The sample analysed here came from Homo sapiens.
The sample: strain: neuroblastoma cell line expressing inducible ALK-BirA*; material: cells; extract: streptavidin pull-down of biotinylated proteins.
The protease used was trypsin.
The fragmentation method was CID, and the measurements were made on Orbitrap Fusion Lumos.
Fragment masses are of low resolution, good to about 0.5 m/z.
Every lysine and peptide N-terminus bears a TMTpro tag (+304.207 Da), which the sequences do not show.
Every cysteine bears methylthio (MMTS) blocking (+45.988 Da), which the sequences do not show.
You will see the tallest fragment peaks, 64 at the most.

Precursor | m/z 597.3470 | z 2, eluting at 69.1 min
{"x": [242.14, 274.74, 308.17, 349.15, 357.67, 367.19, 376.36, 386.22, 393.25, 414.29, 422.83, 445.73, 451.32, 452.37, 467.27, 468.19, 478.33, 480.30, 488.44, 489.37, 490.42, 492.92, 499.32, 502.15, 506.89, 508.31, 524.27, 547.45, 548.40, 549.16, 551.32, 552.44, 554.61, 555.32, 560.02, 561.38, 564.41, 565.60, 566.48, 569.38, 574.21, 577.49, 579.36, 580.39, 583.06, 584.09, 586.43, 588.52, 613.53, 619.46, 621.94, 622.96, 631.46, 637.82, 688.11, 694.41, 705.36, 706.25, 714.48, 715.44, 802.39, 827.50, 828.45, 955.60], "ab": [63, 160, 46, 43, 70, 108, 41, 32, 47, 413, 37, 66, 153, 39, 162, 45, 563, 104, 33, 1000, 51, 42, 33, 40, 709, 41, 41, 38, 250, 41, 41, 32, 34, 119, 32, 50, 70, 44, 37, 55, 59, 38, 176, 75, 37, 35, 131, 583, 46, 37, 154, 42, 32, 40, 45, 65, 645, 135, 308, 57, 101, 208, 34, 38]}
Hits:
1. AIPQLQGY | secure, 99%
Mass error: +1.5 ppm; Intensity explained: 43%; Bonds covered: 6 of 7; Protein: Large ribosomal subunit protein eL6 (RPL6, Q02878); Protein positions: 263-270; Measured neutral mass: 1192.679 Da; Order not fixed by the main ion series: G7-Y8
Peak annotations:
ion	m/z
b2	489.37
y6	705.36
prec-H2O++	588.52
b4	714.48
b5	827.50
y6 M+1	706.25
b3	586.43
y3	367.19
y4	480.30
b4 M+1	715.44
b2 M+1	490.42
y3-H2O	349.15
b1	376.36
b6	955.60
b5 M+1	828.45